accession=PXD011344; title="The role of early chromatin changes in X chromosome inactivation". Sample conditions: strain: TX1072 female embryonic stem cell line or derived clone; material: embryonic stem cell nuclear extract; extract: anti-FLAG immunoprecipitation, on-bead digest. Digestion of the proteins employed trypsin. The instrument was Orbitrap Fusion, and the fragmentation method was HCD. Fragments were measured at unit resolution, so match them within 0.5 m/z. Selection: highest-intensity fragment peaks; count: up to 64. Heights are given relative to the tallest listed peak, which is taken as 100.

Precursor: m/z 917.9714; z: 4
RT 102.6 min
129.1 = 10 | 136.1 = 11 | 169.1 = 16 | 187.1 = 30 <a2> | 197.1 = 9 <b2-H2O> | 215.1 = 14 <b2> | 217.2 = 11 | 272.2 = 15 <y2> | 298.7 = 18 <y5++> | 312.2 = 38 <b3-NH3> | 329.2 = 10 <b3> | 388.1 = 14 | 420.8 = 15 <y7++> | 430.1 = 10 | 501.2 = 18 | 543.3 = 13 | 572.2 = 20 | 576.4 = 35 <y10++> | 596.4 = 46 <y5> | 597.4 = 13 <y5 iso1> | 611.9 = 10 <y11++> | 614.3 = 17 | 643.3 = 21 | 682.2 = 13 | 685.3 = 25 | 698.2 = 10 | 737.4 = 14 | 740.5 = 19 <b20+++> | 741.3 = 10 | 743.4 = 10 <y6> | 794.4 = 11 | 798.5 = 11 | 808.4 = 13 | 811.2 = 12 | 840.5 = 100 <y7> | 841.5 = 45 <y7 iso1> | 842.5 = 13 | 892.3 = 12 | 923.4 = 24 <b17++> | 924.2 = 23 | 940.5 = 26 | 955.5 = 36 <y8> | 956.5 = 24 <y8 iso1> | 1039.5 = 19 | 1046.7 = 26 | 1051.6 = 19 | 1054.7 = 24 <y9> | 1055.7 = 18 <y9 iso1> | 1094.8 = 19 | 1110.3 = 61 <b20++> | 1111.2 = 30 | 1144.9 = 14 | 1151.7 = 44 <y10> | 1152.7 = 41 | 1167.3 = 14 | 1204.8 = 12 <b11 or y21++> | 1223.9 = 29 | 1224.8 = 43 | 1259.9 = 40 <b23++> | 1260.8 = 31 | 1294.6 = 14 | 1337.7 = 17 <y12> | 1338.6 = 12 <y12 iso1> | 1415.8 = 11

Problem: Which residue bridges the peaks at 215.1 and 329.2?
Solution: The gap is 114.1, which matches asparagine (N), residue mass 114.0.

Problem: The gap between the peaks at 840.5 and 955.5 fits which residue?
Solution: The gap equals 115.0 and corresponds to aspartate (D), which has a residue mass of 115.0.

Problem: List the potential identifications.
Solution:
- TLNVNSLLHIVGHGDFQMNQIDAPVDPFPLNPR	confident